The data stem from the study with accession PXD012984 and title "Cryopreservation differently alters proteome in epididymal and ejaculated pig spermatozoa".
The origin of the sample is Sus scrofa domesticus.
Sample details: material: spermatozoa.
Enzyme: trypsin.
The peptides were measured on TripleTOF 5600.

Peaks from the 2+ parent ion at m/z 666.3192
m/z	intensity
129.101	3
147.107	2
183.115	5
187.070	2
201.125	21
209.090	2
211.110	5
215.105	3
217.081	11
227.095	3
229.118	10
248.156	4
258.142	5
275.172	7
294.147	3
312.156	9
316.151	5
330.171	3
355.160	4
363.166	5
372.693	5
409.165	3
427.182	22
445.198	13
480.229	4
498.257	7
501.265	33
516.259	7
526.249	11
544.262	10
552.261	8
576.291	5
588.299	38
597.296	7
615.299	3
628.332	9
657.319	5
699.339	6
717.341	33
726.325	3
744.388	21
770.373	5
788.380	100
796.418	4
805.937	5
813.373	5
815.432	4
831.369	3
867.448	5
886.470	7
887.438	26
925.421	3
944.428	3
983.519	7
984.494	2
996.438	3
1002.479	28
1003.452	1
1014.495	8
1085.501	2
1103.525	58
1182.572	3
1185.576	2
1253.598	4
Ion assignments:
* 788.380 = y7
* 1103.525 = y10
* 588.299 = y5
* 501.265 = y4
* 717.341 = y6
* 1002.479 = y9
* 887.438 = y8
* 427.182 = b4-H2O
* 201.125 = a2
* 445.198 = b4
* 217.081 = internal TD
* 526.249 = b5-H2O
* 544.262 = b5
* 229.118 = b2
* 312.156 = b3-H2O
* 552.261 = y10 2+
* 275.172 = y2
* 597.296 = b6-H2O
* 699.339 = y6-H2O
* 211.110 = b2-H2O
* 770.373 = y7-H2O
* 258.142 = y2-NH3
* 316.151 = internal VTD
* 657.319 = prec-H2O 2+
* 813.373 = b8-H2O
* 355.160 = internal PEQ
* 330.171 = b3
* 726.325 = b7-H2O
* 215.105 = internal DV
* 615.299 = b6
* 831.369 = b8
* 129.101 = y1-H2O
* 1085.501 = y10-H2O
* 1185.576 = y11-NH3
Call: EVTDVAESPEQK, probability 0.99
Theoretical neutral mass: 1330.6252 Da | Cleavages seen: 8 of 11 | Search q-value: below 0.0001